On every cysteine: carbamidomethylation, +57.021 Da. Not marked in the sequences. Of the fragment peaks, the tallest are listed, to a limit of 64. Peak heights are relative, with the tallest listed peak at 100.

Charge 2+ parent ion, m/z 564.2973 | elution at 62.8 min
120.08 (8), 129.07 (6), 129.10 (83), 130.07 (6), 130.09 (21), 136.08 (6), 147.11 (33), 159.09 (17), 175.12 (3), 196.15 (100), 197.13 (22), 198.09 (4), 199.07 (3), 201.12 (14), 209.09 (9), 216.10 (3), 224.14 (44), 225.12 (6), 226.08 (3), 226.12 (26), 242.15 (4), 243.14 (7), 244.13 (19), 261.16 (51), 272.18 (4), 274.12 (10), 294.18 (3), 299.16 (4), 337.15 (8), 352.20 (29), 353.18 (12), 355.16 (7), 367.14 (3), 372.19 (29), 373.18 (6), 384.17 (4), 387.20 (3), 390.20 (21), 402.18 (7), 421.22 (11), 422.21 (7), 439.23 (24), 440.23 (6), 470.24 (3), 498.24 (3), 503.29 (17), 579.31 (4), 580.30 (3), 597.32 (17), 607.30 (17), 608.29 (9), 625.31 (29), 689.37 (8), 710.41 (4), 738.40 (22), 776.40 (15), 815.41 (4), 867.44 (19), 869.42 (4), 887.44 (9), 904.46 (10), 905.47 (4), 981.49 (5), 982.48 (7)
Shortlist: unidentified

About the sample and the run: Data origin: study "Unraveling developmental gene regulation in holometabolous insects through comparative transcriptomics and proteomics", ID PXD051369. Sample source (organism): Bombyx mori. Enzyme used for proteolysis: trypsin. Mass spectrometer: Orbitrap Exploris 480. Fragmentation method: HCD.